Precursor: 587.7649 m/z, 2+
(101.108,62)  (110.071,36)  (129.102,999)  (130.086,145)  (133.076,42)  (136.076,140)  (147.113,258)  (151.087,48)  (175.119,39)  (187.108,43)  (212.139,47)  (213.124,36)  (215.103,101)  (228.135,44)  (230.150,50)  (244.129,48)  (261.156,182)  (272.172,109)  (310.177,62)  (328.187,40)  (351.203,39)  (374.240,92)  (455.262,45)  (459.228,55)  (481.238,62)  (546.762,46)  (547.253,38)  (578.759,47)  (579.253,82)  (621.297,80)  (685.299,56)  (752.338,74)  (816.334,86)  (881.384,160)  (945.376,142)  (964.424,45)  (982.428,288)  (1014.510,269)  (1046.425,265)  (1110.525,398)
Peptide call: KTEMGM(ox)GNYK
Confidence: high, 99%
Modifications: oxidation on M6
Monoisotopic mass: 1173.5158 Da
Mass error: -0.5 ppm
Explained intensity: 65%
Protein's organism: Danio rerio
Measured neutral mass: 1173.515 Da
Fragment assignments:
| m/z | ion |
|---|---|
| 101.108 | a1 |
| 129.102 | y1-H2O |
| 130.086 | y1-NH3 |
| 136.076 | immonium Y |
| 147.113 | y1 |
| 212.139 | b2-H2O |
| 213.124 | b2-NH3 |
| 230.150 | b2 |
| 310.177 | y2 |
| 481.238 | y4 |
| 547.253 | b5 |
| 578.759 | p-H2O++ |
| 579.253 | p-NH3++ |
| 621.297 | y6-CH4SO |
| 685.299 | y6 |
| 752.338 | y7-CH4SO |
| 816.334 | y7 |
| 881.384 | y8-CH4SO |
| 945.376 | y8 |
| 982.428 | y9-CH4SO |
| 1046.425 | y9 |

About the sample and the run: Sample: Danio rerio. The sample: material: larval heads. Protease for the digest: trypsin. The peptides were measured on Q Exactive. The software merged each recognised isotope cluster into one peak at charge 1.